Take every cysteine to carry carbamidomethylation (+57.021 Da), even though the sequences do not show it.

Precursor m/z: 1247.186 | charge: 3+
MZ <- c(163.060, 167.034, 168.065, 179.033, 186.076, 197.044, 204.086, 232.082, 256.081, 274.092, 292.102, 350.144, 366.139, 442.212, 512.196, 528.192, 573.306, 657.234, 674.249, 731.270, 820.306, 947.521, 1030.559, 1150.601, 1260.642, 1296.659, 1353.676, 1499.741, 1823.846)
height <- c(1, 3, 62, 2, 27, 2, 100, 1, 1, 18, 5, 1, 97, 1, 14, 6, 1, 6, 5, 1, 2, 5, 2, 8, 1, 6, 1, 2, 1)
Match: no peptide assigned

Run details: Proteolysis: trypsin. Fragmentation by HCD.